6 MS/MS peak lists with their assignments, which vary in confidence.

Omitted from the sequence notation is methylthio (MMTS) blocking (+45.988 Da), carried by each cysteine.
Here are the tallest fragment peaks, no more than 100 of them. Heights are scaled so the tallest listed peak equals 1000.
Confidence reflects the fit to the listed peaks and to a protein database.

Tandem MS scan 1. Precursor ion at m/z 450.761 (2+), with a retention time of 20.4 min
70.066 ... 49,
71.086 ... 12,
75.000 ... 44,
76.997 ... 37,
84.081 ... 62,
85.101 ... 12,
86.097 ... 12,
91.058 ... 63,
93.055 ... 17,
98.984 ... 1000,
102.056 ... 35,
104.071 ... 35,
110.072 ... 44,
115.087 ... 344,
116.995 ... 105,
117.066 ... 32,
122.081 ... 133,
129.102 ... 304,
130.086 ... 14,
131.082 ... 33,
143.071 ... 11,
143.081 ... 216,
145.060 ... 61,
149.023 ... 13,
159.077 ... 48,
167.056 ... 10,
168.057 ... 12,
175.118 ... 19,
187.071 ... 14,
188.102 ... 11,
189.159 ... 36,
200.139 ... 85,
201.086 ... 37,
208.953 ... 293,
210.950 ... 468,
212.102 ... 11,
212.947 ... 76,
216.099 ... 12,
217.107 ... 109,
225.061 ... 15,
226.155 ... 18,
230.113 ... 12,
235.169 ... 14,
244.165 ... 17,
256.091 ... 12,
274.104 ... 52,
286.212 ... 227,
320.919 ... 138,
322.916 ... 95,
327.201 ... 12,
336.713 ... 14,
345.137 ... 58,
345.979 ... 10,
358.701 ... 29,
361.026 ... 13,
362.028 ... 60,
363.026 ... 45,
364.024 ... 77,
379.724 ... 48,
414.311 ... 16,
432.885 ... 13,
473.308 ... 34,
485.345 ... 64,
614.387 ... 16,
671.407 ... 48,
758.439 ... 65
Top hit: none found

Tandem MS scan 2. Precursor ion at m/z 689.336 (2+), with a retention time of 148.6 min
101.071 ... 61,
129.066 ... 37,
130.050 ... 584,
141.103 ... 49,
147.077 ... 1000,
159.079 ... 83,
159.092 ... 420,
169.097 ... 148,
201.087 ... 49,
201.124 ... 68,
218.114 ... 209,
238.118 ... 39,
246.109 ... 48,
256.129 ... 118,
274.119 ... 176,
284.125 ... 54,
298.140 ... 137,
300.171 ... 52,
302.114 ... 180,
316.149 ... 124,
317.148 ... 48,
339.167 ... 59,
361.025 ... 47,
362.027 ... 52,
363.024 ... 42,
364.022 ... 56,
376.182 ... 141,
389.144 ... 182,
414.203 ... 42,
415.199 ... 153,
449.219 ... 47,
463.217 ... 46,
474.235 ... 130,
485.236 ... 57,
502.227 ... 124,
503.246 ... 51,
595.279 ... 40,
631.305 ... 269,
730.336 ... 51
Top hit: none found

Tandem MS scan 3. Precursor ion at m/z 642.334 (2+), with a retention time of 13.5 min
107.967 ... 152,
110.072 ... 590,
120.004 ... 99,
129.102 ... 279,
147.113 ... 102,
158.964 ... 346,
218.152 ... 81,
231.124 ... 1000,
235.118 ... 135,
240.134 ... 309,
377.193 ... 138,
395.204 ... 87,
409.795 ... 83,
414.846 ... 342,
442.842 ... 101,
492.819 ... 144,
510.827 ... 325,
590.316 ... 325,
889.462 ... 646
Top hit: not identified

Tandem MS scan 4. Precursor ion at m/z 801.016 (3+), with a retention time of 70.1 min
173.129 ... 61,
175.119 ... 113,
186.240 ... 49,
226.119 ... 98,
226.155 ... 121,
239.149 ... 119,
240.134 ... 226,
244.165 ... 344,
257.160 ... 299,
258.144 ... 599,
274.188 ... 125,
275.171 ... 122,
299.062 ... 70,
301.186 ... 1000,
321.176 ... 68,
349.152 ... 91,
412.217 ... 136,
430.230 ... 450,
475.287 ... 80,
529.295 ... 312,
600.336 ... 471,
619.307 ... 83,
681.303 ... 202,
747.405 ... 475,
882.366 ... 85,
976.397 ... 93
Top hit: unknown

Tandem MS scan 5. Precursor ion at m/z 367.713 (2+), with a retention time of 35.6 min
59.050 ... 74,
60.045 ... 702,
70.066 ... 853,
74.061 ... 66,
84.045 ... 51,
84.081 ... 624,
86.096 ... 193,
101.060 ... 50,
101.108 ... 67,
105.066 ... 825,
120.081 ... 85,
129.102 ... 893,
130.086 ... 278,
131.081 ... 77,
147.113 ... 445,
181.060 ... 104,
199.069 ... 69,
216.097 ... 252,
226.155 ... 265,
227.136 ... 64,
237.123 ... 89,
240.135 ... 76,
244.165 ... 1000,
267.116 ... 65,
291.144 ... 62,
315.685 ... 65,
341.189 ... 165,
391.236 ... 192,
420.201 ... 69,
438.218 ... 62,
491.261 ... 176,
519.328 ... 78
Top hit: no peptide assigned

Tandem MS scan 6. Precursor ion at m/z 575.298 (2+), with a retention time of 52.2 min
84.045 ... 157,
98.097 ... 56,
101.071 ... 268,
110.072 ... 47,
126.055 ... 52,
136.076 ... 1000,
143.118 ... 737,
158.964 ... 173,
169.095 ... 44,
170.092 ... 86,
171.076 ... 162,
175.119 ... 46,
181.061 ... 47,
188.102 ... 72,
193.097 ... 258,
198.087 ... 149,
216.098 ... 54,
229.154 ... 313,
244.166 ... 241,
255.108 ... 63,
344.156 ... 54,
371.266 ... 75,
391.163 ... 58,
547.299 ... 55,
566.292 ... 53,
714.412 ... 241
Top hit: no reliable match

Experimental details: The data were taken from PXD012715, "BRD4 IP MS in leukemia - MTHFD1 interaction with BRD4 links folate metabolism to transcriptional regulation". Species: Homo sapiens. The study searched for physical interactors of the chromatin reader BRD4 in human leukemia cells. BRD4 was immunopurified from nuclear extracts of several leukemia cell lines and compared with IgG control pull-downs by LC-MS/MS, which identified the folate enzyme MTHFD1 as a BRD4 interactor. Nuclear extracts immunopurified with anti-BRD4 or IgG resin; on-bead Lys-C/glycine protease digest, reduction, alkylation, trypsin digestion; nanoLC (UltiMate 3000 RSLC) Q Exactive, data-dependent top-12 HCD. The sample: strain: MV4-11; material: nuclear extract of leukemia cells; treatment: anti-BRD4 pull-down; extract: BRD4 immunopurification, on-bead digest. Digestion enzyme: trypsin. Fragmentation was carried out by HCD, with Q Exactive as the instrument.